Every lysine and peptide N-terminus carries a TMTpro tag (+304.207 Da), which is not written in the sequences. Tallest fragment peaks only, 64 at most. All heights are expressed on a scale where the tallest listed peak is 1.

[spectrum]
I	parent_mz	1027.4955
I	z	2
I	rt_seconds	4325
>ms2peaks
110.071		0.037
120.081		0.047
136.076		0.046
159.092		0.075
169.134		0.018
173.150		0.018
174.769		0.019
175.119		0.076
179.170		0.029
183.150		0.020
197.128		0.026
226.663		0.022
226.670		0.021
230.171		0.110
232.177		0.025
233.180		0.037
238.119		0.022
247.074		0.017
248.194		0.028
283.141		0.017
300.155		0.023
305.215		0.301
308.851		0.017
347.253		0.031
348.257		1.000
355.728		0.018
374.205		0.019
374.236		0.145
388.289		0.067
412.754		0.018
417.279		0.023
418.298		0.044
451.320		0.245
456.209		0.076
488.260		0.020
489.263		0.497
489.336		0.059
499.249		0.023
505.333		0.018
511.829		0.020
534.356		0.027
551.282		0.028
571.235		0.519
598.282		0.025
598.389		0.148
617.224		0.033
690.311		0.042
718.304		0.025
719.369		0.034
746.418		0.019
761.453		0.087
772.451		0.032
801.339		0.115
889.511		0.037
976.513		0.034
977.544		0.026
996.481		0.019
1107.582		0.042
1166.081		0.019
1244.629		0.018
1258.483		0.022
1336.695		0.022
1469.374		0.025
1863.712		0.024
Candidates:
1) C[Trioxidation]DFTQMSQYFK (0.90)
Elemental formula: C78[13C]14H138N16[15N]4O28S2 | Matched intensity: 37% | Backbone bonds with an ion: 8 of 10 | Protein: DNA topoisomerase 1 (TOP1, P11387) | Location: 300-310 | Protein's organism: Homo sapiens | Neutral mass: 2052.976 Da | Stretches of unproven order: T4-Q5, M6-S7
Fragment ions:
y1: 451.320
y2: 598.389
y3: 761.453
y4: 889.511
y6: 1107.582
y8: 1336.695
b1: 456.209
b2: 571.235
b3: 718.304
b4-H2O: 801.339
a3: 690.311
imm. F: 120.081
imm. Y: 136.076
whole tag: 305.215

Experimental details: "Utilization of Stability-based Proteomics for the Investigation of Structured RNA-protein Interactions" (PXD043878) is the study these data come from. The sample originates from Homo sapiens. Sample conditions: strain: LNCaP; material: nuclear lysate. The sample was digested using trypsin. Acquisition details: instrument Orbitrap Exploris 480, fragmentation HCD.